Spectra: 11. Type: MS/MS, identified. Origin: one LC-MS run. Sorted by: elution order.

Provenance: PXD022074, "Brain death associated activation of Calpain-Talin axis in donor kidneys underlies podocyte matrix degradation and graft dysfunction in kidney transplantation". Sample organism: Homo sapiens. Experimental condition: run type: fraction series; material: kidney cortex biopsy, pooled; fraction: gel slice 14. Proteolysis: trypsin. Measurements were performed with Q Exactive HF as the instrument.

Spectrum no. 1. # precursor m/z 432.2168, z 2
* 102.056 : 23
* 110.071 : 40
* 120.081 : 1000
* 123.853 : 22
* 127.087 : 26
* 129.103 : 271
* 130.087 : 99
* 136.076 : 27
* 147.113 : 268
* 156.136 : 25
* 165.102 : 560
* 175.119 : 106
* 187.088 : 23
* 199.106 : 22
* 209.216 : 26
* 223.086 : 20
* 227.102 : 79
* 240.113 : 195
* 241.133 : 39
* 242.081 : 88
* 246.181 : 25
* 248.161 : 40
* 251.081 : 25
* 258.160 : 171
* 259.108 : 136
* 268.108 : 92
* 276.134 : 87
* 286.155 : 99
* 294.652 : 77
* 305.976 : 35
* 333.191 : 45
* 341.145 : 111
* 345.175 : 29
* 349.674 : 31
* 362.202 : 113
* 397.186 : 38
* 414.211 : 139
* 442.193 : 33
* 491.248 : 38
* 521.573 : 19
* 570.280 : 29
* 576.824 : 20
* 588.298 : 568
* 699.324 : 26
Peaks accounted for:
102.056 E immonium
120.081 F immonium
129.103 y1-H2O+
130.087 y1-NH3+
147.113 y1+
199.106 PE-CO internal
227.102 PE internal
248.161 y2+
259.108 b2-NH3+
276.134 b2+
294.652 y5++
341.145 PEN internal
345.175 y3-NH3+
349.674 y6-H2O++
362.202 y3+
442.193 PENT internal
491.248 y4+
570.280 y5-H2O+
588.298 y5+
699.324 y6-NH3+
Sequence: FQPENTK
Conf.: almost certain

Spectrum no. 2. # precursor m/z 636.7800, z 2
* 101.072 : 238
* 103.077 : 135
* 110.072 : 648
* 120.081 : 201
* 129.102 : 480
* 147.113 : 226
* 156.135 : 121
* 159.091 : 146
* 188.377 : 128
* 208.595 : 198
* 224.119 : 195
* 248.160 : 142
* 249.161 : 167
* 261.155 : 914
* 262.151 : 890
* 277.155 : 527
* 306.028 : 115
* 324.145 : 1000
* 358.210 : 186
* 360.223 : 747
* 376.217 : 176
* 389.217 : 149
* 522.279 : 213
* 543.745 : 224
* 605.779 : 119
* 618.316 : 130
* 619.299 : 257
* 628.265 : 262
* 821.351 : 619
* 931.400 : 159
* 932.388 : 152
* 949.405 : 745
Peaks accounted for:
101.072 Q immonium
110.072 H immonium
159.091 W immonium
262.151 y2+
324.145 b2+
543.745 y9++
628.265 precursor-NH3++
821.351 y7+
931.400 y8-H2O+
932.388 y8-NH3+
949.405 y8+
Sequence: WHQGLNC(cam)DSR
Conf.: highly likely

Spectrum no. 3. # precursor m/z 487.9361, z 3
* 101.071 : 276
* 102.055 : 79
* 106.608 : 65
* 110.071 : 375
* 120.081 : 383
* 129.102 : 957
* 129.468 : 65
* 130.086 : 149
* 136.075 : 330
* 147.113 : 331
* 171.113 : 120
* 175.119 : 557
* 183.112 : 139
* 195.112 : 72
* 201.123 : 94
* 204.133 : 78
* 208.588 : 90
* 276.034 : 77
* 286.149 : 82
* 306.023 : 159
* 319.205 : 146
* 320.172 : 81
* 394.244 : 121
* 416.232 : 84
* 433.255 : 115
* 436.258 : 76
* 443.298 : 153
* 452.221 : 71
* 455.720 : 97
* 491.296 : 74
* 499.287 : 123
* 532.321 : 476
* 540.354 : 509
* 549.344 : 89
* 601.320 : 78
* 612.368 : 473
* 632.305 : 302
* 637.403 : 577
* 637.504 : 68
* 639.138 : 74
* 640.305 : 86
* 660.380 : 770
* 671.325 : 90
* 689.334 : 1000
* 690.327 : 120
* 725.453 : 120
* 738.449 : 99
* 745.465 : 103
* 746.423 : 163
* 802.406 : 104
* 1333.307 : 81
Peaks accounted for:
101.071 Q immonium
136.075 Y immonium
175.119 y1+
286.149 y2-NH3+
320.172 b2+
416.232 b3-NH3+
433.255 b3+
532.321 b4+
632.305 y6+
660.380 b5+
671.325 y7-H2O+
689.334 y7+
802.406 y8+
Sequence: YRIVQLGGSNAQR
Conf.: almost certain

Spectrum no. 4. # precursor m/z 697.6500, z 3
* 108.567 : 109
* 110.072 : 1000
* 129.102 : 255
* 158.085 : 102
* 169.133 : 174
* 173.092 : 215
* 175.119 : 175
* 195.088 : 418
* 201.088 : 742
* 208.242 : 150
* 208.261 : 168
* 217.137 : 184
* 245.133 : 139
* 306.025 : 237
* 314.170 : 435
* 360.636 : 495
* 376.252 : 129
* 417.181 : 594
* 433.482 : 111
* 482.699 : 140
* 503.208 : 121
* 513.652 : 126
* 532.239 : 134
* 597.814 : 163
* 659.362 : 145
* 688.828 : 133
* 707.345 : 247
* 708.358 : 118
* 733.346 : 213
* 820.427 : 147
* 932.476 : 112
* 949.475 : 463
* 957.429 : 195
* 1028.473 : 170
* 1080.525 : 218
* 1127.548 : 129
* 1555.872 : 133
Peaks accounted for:
110.072 H immonium
175.119 y1+
195.088 b2+
217.137 LM-CO internal
245.133 LM internal
360.636 b6++
417.181 b7++
482.699 b8++
532.239 b9++
733.346 y6+
957.429 y8+
1028.473 y9+
1127.548 y10+
Sequence: HGPMC(cam)HLMVASHNEESVR
Conf.: highly likely

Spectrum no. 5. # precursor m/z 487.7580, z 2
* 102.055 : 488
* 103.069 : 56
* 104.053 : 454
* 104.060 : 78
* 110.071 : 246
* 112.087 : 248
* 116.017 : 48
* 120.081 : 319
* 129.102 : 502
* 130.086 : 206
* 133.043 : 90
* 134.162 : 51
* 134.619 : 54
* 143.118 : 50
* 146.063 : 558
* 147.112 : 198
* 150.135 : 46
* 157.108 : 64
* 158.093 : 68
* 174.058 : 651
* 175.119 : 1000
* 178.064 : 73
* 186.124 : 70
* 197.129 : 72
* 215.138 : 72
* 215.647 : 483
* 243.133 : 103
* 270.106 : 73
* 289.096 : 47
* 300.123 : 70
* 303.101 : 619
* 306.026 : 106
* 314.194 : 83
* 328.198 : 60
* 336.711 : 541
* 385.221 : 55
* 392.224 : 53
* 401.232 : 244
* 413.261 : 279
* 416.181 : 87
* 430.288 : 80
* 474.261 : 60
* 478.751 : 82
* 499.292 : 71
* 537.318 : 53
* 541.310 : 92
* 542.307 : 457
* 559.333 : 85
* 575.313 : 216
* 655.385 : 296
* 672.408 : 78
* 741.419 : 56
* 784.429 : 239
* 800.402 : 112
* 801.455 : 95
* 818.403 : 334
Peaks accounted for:
102.055 E immonium
104.053 M immonium
112.087 R-NH3 immonium
146.063 a1+
157.108 y1-H2O+
158.093 y1-NH3+
174.058 b1+
175.119 y1+
215.138 EL-CO internal
243.133 EL internal
303.101 b2+
314.194 y2-NH3+
328.198 y5-NH3++
336.711 y5++
385.221 EVR internal
392.224 y6-H2O++
401.232 y6++
413.261 y3-NH3+
416.181 b3+
430.288 y3+
478.751 precursor-H2O++
542.307 y4-NH3+
559.333 y4+
655.385 y5-NH3+
672.408 y5+
784.429 y6-NH3+
800.402 b6+
801.455 y6+
Sequence: (ac)-MELEVRR
Conf.: almost certain

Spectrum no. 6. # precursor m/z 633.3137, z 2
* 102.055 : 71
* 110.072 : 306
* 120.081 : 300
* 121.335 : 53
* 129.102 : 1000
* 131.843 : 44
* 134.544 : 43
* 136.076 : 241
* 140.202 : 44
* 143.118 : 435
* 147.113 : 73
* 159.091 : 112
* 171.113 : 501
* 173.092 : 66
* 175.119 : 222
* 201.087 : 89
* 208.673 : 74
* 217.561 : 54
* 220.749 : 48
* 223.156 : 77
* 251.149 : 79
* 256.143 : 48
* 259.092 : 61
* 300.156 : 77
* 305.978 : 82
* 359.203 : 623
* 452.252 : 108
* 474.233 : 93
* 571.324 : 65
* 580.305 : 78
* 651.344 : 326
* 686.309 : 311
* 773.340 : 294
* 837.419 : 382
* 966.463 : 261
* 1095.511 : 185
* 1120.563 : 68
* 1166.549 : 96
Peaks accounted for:
102.055 E immonium
120.081 F immonium
129.102 y1-H2O+
143.118 a2+
147.113 y1+
159.091 W immonium
171.113 b2+
173.092 AE-CO internal
201.087 AE internal
259.092 EE internal
300.156 b3+
452.252 y4+
580.305 y5+
651.344 y6+
686.309 b6+
837.419 y7+
966.463 y8+
1095.511 y9+
1166.549 y10+
Sequence: VAEEWAQGTFK
Conf.: almost certain

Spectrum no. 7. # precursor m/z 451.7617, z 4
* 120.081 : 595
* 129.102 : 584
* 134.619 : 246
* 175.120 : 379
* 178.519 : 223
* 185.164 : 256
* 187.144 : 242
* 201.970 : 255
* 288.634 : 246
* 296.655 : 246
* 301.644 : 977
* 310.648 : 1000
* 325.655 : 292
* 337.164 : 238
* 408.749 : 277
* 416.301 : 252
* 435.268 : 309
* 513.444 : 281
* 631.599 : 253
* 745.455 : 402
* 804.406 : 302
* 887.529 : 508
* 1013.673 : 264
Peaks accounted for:
175.120 y1+
301.644 b5-H2O++
310.648 b5++
337.164 b6-H2O++
408.749 y7++
416.301 y3+
435.268 y8-H2O++
745.455 y6+
804.406 b7+
887.529 y8+
Sequence: (pyro)-QRHNTALLAATDLLKR
Conf.: highly likely

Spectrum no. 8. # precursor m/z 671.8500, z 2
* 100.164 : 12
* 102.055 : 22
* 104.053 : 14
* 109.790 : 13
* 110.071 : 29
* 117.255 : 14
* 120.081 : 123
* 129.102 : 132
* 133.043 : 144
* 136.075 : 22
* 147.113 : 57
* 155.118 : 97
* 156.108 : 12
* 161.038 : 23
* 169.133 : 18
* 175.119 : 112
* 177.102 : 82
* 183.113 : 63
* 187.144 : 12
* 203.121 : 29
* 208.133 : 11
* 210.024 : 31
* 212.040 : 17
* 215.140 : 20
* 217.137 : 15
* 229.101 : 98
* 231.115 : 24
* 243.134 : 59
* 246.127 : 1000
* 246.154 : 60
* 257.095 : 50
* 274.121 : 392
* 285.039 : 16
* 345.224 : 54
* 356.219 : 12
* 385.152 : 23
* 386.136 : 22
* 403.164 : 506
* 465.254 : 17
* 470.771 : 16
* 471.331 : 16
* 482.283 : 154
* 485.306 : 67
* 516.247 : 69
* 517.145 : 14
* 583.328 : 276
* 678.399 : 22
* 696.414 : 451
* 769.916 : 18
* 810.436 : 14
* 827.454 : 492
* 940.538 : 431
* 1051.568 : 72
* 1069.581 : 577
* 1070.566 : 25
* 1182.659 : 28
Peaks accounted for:
102.055 E immonium
104.053 M immonium
110.071 H immonium
133.043 a1+
175.119 y1+
187.144 LT-CO internal
215.140 LT internal
243.134 LE internal
246.127 a2+
246.154 y2+
274.121 b2+
345.224 y3+
356.219 LEL internal
385.152 b3-H2O+
403.164 b3+
465.254 y4-NH3+
470.771 y8++
482.283 y4+
516.247 b4+
583.328 y5+
678.399 y6-H2O+
696.414 y6+
827.454 y7+
940.538 y8+
1051.568 y9-H2O+
1069.581 y9+
1182.659 y10+
Sequence: C(cam)LELMLTHVAR
Conf.: almost certain

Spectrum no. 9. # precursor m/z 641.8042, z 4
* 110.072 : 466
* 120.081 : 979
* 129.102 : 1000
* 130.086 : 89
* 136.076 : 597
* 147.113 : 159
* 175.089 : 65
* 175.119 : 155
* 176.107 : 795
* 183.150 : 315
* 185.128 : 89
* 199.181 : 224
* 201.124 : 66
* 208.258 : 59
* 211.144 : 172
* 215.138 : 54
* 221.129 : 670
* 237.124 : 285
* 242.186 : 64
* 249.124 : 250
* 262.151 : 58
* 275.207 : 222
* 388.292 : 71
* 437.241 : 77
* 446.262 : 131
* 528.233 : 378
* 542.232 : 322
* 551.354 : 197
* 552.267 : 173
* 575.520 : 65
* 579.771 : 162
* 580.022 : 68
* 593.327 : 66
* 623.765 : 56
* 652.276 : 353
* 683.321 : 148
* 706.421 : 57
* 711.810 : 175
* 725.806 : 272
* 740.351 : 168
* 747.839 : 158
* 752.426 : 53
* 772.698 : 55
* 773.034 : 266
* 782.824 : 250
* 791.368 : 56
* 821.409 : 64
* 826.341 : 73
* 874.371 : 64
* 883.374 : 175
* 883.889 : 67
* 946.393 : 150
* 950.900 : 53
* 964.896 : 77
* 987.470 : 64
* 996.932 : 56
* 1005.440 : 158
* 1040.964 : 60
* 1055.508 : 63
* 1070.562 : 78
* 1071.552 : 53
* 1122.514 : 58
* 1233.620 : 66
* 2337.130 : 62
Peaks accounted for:
110.072 H immonium
120.081 F immonium
129.102 y1-H2O+
130.086 y1-NH3+
136.076 Y immonium
147.113 y1+
221.129 a2+
249.124 b2+
275.207 y2+
388.292 y3+
437.241 PPLE internal
551.354 y4+
552.267 PPLED internal
579.771 y19++++
580.022 y19++++ 13C
740.351 y18+++
752.426 y6+
772.698 y19+++
1070.562 y9+
1233.620 y10+
Sequence: FTPPLEDSC(cam)FHYGFNSNYLKK
Conf.: highly likely

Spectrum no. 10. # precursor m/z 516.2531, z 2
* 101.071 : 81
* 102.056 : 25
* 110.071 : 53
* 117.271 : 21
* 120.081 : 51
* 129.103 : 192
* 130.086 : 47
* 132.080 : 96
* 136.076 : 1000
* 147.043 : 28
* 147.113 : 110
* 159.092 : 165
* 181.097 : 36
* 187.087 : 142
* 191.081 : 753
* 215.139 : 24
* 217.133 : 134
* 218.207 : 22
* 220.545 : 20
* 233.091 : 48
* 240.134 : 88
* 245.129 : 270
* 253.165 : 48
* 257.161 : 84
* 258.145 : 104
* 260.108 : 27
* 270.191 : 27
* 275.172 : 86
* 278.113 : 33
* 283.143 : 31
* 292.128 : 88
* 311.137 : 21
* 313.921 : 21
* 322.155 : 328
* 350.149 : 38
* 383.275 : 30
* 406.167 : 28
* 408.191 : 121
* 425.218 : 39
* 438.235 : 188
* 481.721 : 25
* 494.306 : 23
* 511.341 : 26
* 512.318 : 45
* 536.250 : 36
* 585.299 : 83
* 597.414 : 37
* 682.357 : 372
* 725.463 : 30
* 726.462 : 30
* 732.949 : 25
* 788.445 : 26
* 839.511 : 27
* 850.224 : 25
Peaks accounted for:
101.071 Q immonium
120.081 F immonium
129.103 y1-H2O+
130.086 y1-NH3+
136.076 Y immonium
147.113 y1+
159.092 W immonium
217.133 PF-CO internal
245.129 PF internal
257.161 y2-H2O+
258.145 y2-NH3+
275.172 y2+
283.143 FY-CO internal
292.128 YQ internal
311.137 FY internal
322.155 a2+
350.149 b2+
408.191 PFY internal
438.235 y3+
536.250 PFYQ internal
585.299 y4+
682.357 y5+
Sequence: YWPFYQK
Conf.: almost certain

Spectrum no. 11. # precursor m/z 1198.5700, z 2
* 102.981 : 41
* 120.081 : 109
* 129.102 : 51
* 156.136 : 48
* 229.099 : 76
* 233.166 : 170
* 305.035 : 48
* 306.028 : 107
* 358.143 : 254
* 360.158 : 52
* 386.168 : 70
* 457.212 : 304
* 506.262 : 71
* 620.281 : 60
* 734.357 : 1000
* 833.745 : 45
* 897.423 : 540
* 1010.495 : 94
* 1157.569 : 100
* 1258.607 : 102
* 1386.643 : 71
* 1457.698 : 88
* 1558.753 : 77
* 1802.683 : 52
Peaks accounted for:
120.081 F immonium
129.102 y1-H2O+
229.099 PM internal
233.166 a2+
358.143 PME internal
360.158 MEV internal
457.212 PMEV internal
506.262 y4+
620.281 y5-NH3+
734.357 y6+
897.423 y7+
1010.495 y8+
1157.569 y9+
1258.607 y10+
1386.643 b14+
1457.698 y12+
1558.753 y13+
Sequence: FISGSM(ox)AGATAQTFIYPMEVMK
Conf.: highly likely